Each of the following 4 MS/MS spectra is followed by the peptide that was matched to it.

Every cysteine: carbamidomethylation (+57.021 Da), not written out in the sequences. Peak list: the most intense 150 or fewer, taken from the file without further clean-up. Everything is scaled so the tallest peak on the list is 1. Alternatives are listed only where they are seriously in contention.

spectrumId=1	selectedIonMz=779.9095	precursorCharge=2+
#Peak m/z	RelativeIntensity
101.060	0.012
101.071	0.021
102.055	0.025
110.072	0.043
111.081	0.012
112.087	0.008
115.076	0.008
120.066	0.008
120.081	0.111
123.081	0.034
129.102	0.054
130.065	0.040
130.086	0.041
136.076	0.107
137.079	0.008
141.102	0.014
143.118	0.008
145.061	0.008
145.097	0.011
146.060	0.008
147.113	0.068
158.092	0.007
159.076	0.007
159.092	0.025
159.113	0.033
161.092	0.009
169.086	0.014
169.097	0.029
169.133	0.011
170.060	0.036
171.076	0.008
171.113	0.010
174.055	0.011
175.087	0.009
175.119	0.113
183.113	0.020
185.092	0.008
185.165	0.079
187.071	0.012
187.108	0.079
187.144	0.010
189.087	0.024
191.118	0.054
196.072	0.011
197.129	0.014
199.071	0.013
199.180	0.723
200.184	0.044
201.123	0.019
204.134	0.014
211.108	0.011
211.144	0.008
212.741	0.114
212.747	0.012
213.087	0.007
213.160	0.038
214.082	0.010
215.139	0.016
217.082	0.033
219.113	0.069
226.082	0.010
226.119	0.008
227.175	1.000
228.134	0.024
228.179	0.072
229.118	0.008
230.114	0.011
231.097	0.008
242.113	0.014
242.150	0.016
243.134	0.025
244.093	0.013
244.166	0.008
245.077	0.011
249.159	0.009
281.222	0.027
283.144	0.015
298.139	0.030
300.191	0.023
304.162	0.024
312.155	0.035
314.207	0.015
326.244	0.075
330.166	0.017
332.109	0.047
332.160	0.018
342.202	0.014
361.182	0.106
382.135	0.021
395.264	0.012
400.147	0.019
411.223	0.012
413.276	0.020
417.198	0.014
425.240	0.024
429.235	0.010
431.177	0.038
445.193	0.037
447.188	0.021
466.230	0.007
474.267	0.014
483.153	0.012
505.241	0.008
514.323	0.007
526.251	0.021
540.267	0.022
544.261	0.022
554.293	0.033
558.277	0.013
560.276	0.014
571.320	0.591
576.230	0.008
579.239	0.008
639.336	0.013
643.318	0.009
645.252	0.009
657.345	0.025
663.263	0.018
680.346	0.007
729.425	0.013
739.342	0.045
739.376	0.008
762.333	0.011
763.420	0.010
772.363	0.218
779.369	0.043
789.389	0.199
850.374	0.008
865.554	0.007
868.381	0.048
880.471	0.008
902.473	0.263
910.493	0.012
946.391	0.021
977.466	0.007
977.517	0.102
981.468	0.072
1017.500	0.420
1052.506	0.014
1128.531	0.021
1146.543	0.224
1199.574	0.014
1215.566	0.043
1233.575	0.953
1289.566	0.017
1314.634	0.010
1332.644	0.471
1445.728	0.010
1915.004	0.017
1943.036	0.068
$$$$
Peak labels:
- immonium E, 102.055
- immonium R-NH3, 112.087
- internal LG-CO, 143.118
- y1-NH3, 158.092
- internal GE-CO, 159.076
- immonium W, 159.092
- internal VS-CO, 159.113
- internal VS-H2O, 169.097
- internal LG, 171.113
- y1, 175.119
- internal LV-CO, 185.165
- internal GE, 187.071
- internal VS, 187.108
- internal SE-CO, 189.087
- internal SE-H2O, 199.071
- a2, 199.180
- a2 isotope, 200.184
- internal DL-CO, 201.123
- internal PL, 211.144
- internal LV, 213.160
- internal SE, 217.082
- b2, 227.175
- b2 isotope, 228.179
- internal DL, 229.118
- internal ED, 245.077
- internal LVS, 300.191
- y2, 304.162
- b3, 326.244
- internal SED, 332.109
- internal LW(+31.99), 332.160
- y3, 361.182
- b4-H2O, 395.264
- b4, 413.276
- internal LVSE, 429.235
- internal VSED, 431.177
- internal SEDL, 445.193
- internal DLW(+31.99), 447.188
- y4, 474.267
- y5-NH3, 554.293
- y5, 571.320
- internal EDLW(+31.99), 576.230
- b6-H2O, 639.336
- b6, 657.345
- y6-NH3, 772.363
- y6, 789.389
- y7, 902.473
- y8, 1017.500
- y9-H2O, 1128.531
- y9, 1146.543
- y10-H2O, 1215.566
- y10, 1233.575
- y11-H2O, 1314.634
- y11, 1332.644
- y12, 1445.728
Assignment: LLVSEDLW(+31.99)PLGER
Chance of being right: 90%
PTMs: dioxidation on W8
Calculated mass: 1557.8039 Da
Mass error: +0.4 ppm
Explained intensity: 74%
Measured neutral mass: 1557.804 Da
Residues the ladder does not order: none

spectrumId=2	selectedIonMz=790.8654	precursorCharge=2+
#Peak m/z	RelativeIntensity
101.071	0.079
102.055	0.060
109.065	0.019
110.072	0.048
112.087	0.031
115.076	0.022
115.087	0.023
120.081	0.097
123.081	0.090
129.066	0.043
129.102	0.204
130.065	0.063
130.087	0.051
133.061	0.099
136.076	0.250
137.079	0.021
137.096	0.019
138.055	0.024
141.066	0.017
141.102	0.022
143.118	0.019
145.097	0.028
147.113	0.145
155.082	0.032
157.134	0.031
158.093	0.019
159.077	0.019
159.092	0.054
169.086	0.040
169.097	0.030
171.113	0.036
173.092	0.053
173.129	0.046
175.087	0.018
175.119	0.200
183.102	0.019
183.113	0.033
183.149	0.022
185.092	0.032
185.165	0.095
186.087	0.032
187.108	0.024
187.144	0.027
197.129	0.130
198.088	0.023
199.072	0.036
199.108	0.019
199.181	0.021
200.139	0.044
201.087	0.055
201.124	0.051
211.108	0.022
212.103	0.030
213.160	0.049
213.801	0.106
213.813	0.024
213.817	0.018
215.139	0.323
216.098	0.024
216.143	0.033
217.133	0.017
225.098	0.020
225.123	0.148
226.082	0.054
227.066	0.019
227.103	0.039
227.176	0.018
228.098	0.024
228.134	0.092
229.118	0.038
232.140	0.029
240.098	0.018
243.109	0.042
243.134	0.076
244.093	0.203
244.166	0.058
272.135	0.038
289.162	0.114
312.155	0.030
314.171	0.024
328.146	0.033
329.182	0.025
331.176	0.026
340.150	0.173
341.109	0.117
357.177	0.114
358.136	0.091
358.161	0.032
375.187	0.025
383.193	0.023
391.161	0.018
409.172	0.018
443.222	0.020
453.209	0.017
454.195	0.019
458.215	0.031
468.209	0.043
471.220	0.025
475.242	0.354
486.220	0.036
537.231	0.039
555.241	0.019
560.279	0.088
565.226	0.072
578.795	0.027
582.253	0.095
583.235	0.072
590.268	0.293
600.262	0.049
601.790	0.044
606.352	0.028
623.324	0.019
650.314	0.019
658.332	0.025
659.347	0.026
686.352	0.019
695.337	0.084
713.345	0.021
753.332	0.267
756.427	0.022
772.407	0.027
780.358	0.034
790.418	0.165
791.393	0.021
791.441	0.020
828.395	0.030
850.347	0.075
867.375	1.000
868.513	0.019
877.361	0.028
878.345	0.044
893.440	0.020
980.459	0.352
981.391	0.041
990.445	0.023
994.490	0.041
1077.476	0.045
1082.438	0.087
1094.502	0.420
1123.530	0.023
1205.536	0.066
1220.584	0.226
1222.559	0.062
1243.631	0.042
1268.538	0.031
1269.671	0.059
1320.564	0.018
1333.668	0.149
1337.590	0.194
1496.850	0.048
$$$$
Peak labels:
- immonium Q, 101.071
- a1, 102.055
- immonium R-NH3, 112.087
- immonium Y, 136.076
- immonium Y isotope, 137.079
- y1-NH3, 158.093
- immonium W, 159.092
- y1, 175.119
- internal NI-CO, 200.139
- internal LD-CO, 201.124
- a2, 215.139
- internal DQ-CO, 216.098
- a2 isotope, 216.143
- b2-H2O, 225.123
- internal NI, 228.134
- internal LD, 229.118
- internal QN, 243.109
- b2, 243.134
- internal DQ, 244.093
- y2-NH3, 272.135
- y2, 289.162
- b3-H2O, 340.150
- internal LDQ, 357.177
- internal DQN, 358.136
- b3, 358.161
- y3-NH3, 458.215
- b4-H2O, 468.209
- internal LDQN, 471.220
- y3, 475.242
- b4, 486.220
- b5-H2O, 582.253
- b5-NH3, 583.235
- y4, 590.268
- b5, 600.262
- b6-H2O, 695.337
- b6, 713.345
- y5, 753.332
- y6-NH3, 850.347
- y6, 867.375
- y7, 980.459
- b8, 990.445
- y8-NH3, 1077.476
- y8, 1094.502
- y9-NH3, 1205.536
- y9, 1222.559
- y10-NH3, 1320.564
- y10, 1337.590
Assignment: ELDQNINYDWNR at M+1
Chance of being right: 99%
PTMs: none
Calculated mass: 1578.7063 Da
Explained intensity: 57%
Measured neutral mass: 1579.716 Da (M+1 peak)
Residues the ladder does not order: E1-L2

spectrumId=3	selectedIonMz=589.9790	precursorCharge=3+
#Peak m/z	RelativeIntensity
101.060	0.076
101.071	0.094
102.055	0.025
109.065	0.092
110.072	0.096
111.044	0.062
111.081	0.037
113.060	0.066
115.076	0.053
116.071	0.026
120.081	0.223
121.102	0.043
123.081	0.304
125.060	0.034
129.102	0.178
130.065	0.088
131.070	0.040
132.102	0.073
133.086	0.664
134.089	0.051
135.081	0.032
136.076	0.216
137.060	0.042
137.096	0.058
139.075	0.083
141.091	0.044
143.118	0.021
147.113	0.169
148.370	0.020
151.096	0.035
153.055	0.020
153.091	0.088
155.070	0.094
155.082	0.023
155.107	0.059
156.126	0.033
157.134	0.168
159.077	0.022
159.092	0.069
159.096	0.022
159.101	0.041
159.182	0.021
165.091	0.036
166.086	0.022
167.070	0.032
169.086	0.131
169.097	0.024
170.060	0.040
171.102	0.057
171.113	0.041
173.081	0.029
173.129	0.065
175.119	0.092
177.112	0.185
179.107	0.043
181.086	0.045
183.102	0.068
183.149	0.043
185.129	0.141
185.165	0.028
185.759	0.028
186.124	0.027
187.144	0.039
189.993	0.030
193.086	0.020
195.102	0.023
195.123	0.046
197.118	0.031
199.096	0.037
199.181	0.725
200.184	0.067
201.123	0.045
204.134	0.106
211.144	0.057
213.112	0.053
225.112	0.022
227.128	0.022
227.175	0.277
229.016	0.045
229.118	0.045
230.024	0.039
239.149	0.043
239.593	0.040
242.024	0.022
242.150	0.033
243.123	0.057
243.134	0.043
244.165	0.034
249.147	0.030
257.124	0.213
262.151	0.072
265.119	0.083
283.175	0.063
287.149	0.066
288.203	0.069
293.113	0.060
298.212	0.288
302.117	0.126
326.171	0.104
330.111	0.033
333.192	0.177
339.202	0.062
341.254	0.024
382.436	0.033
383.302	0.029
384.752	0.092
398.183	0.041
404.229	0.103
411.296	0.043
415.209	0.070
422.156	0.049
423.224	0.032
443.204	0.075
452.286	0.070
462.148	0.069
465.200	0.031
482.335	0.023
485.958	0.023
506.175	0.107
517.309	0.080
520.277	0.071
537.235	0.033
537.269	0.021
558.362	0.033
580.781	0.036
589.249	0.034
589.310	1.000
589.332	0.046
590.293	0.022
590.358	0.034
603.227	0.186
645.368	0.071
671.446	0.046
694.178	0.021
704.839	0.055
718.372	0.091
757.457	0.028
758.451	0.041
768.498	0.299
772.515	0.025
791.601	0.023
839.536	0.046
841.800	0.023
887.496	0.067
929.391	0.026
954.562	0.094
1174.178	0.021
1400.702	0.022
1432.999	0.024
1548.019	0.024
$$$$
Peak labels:
- immonium Q, 101.071
- y1-H2O, 129.102
- y1, 147.113
- y2-H2O, 186.124
- y2, 204.134
- y7++, 384.752
- b4, 506.175
- y5, 558.362
- b5, 603.227
- y6, 671.446
- y7, 768.498
- y8, 839.536
- y9, 954.562
Assignment: CM(+15.99)TPPPLDAPLQIIGK at M+1
Chance of being right: 85%
Next best: something unlisted (15%)
PTMs: oxidation on M2
Calculated mass: 1765.9107 Da
Explained intensity: 12%
Source protein: Phototropin-2-like isoform X1 (LOC107764484, A0AC58TBF2)
Measured neutral mass: 1766.915 Da (M+1 peak)
Residues the ladder does not order: C1-P4, P6-L7, Q12-I14

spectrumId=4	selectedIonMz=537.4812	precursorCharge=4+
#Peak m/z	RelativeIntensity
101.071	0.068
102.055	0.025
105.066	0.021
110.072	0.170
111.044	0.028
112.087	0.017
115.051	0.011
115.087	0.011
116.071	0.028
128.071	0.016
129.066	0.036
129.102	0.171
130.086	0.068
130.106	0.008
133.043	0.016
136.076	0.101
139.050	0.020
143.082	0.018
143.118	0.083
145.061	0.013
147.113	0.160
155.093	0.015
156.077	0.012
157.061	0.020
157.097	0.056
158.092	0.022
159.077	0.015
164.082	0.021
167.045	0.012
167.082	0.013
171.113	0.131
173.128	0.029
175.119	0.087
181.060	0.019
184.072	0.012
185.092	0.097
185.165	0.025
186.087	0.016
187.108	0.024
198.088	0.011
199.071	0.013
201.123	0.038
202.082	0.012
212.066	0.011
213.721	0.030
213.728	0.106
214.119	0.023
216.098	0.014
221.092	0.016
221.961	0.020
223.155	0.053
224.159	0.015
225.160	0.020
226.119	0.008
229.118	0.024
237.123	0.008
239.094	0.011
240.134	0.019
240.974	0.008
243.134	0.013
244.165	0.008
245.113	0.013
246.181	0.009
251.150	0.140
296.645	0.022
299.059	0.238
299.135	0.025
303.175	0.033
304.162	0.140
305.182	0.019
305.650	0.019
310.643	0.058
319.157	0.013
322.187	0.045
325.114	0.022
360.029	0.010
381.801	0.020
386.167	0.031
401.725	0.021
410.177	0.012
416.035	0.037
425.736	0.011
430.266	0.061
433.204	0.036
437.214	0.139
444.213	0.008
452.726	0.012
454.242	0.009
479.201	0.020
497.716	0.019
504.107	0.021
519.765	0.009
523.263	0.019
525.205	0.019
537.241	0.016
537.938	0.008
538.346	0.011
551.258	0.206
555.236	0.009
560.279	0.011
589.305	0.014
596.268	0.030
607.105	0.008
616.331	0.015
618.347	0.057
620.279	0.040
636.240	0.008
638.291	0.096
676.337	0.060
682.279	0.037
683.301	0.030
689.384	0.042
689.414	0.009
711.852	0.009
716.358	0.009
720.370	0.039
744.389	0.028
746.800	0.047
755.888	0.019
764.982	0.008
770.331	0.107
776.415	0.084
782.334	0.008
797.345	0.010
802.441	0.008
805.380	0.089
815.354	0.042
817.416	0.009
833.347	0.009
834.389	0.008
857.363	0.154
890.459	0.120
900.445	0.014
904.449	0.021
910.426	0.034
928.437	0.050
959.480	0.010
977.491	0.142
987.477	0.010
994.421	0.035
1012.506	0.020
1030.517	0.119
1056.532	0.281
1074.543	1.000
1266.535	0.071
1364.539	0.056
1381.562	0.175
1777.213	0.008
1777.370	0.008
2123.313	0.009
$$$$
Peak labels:
- immonium Q, 101.071
- immonium E, 102.055
- immonium H, 110.072
- immonium R-NH3, 112.087
- immonium Y, 136.076
- y1-NH3, 158.092
- y1, 175.119
- a2, 223.155
- a2 isotope, 224.159
- b2, 251.150
- y2, 304.162
- b6-H2O++, 310.643
- b3, 322.187
- internal GTNH, 410.177
- y3, 433.204
- b4, 437.214
- y8++, 497.716
- a5, 523.263
- b5, 551.258
- y4, 596.268
- b6-H2O, 620.279
- b6, 638.291
- y12-H2O++, 682.279
- y5, 683.301
- y13-NH3++, 746.800
- y6, 770.331
- y7, 857.363
- y8, 994.421
- y11, 1266.535
- y12-NH3, 1364.539
- y12, 1381.562
Assignment: HLADNSQN(+0.98)GTNHSSSYEER
Chance of being right: 85%
Next best: something unlisted (15%)
PTMs: deamidation on N8
Calculated mass: 2145.8948 Da
Mass error: +0.4 ppm
Explained intensity: 32%
Measured neutral mass: 2145.896 Da
Residues the ladder does not order: H1-L2, G9-N11

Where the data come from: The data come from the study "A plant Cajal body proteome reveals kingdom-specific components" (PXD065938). The sample under study is from Nicotiana benthamiana. The study isolates plant Cajal bodies from Nicotiana benthamiana leaves by fluorescence-activated nuclei and particle sorting of coilin-GFP-labelled particles and profiles them by label-free proteomics against nuclear input and negative-control samples. TurboID proximity labelling with Cajal body proteins as baits, against free TurboID, complements the isolated proteome. The deposited runs are search-engine peak list partitions, each pooling spectra from all samples of one experiment. Enzyme used for proteolysis: trypsin. Where isotope peaks gave a fragment's charge, it was converted to its singly charged m/z.